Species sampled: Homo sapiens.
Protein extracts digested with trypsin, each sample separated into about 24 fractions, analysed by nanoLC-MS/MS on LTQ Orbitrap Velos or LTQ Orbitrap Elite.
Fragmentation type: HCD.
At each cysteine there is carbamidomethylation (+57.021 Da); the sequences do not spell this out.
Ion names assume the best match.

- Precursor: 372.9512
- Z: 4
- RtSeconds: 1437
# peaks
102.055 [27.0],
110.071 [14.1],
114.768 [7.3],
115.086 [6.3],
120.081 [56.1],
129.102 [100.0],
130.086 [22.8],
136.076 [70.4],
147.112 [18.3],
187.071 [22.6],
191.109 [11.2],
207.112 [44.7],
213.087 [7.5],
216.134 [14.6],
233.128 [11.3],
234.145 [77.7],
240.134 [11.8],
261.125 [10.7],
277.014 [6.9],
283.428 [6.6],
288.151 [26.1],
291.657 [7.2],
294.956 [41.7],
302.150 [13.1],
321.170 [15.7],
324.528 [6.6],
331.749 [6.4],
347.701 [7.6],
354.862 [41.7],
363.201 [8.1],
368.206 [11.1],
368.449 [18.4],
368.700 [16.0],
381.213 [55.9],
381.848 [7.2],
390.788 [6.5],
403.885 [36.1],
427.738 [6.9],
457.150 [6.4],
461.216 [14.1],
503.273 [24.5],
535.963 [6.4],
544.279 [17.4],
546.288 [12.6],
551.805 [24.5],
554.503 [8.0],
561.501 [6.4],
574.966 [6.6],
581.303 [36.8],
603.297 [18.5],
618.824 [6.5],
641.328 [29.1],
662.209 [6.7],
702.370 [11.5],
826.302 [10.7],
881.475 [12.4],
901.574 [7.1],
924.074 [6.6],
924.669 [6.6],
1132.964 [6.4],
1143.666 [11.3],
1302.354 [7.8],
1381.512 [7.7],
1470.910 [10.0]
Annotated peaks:
- a1, 102.055
- Imm-H, 110.071
- Imm-F, 120.081
- y1-H2O, 129.102
- y1-NH3, 130.086
- Imm-Y, 136.076
- y1, 147.112
- y3^2, 191.109
- y2-H2O, 216.134
- internal PY-CO, 233.128
- y2, 234.145
- internal PY, 261.125
- b5-H2O^2, 302.150
- y5^2, 321.170
- y3-H2O, 363.201
- y9^3, 368.206
- precursor-H2O^4, 368.449
- precursor-NH3^4, 368.700
- y3, 381.213
- y8^2, 503.273
- y4, 544.279
- b9-NH3^2, 546.288
- y9^2, 551.805
- b5-H2O, 603.297
- y5, 641.328
Sequence: EEKPHVKPYFSK (confident)
Formula: C70H105N17O19 | Precursor error: -1.1 ppm | Bond coverage: 7 of 11 | From protein: Myosin light chain kinase, smooth muscle (MYLK, Q15746) | Position in protein: 1802-1813 | Taxon: Homo sapiens | Order not shown by the fragments: E1-K3, H5-K7